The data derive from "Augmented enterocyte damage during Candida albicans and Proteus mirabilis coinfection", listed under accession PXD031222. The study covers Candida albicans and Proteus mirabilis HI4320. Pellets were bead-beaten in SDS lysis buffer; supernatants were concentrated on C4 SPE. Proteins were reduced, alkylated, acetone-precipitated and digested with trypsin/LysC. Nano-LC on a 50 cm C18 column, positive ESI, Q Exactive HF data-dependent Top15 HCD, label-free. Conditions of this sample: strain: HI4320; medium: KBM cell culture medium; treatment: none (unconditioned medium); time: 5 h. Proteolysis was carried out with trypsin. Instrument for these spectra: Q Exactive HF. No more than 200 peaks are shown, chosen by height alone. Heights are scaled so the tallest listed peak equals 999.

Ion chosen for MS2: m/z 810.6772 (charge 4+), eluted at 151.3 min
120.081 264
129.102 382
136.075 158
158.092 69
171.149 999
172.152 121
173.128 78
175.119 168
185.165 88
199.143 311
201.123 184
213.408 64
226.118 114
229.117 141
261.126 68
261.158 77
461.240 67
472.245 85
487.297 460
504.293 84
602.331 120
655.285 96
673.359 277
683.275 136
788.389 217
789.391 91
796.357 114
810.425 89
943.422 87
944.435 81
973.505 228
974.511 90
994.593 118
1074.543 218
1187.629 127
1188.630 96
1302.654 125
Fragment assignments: 175.119 y1 +R, 487.297 y5, 602.331 y6 +D, 673.359 y7 +A, 788.389 y8 +D, 973.505 y10 +GK, 1074.543 y11 +T, 1187.629 y12 +I, 1302.654 y13 +D, 199.143 b2 +VV, 158.092 y1-NH3, 171.149 a2, 201.123 internal LD-CO, 229.117 internal LD, 261.158 internal LF, 120.081 imm F, 172.152 a2 isotope, 789.391 y8 isotope, 974.511 y10 isotope, 1188.630 y12 isotope
Call: VVSGGTENHLFLLDLVDKDITGKDADAALGR - 0.90
Elemental formula: C141H231N39O48 | Theoretical neutral mass: 3238.6834 Da | Precursor mass error: -1.1 ppm | Bond coverage: 10 of 30 | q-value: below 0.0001 | Organism: Proteus mirabilis | Precursor neutral mass: 3238.680 Da | Order not fixed by the main ion series: S3-K18, G22-K23, A27-G30